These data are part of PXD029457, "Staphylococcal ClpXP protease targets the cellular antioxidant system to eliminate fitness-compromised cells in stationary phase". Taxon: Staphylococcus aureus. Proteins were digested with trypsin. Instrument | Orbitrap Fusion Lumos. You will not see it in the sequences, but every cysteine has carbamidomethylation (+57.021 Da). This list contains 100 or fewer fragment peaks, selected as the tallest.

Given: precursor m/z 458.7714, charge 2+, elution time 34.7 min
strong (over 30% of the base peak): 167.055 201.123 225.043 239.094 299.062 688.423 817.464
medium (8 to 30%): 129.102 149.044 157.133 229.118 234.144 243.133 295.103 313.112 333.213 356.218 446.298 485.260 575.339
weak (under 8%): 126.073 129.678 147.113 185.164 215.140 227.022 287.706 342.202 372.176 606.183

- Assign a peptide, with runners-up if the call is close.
  VEIELVSK, 99%

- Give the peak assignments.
  y6 688.423; a2 201.123; y7 817.464; b2 229.118; y2 234.144; int. EI 243.133; y5 575.339; y3 333.213; int. IEL 356.218; y4 446.298; int. EIEL 485.260; y1-H2O 129.102; int. EIE 372.176; b3 342.202; y1 147.113; y4-NH3++ 215.140

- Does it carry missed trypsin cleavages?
  Missed sites: 0.

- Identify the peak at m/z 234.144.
  The peak at m/z 234.144 is assigned to y2, which represents the last 2 residues (SK), charge 1+.